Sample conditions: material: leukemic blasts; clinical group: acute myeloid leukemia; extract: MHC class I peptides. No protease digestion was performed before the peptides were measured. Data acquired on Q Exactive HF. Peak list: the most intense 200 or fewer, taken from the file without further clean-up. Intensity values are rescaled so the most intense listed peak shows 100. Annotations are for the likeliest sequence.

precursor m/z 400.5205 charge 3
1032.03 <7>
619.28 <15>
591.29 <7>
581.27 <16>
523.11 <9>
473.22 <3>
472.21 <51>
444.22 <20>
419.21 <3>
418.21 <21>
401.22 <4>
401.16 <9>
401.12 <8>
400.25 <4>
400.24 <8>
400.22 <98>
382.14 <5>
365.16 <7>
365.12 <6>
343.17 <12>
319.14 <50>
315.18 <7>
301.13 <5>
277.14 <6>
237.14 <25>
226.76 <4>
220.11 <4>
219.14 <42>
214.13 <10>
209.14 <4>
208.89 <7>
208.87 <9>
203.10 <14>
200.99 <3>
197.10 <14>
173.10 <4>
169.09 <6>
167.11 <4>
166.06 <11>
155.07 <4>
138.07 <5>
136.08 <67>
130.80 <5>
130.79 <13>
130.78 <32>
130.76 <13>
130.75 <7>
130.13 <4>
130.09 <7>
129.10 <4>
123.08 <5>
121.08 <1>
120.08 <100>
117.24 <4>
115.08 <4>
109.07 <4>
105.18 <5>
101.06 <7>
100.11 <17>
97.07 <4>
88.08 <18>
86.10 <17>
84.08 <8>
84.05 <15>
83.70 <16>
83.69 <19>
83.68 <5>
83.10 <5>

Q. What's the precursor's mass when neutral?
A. Neutral mass = 3 × (m/z − 1.00728) = 1198.540 Da.

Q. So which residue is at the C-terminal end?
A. The residue is tyrosine (Y).

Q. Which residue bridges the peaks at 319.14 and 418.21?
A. The spacing of 99.07 matches valine (V), whose residue mass is 99.07.

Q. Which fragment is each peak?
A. imm E-H2O 84.05; imm F 120.08; imm F isotope 121.08; imm Y 136.08; b2-NH3 197.10; int. VH-CO 209.14; b2 214.13; int. VH 237.14; y2-H2O 301.13; a3 315.18; y2 319.14; b3 343.17; y3 418.21; y3 isotope 419.21; a4 444.22; b4 472.21; b4 isotope 473.22; y4 581.27; a5 591.29; b5 619.28

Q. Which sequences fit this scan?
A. GREEFYVHY - almost certain

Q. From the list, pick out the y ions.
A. y2, y3 and y4.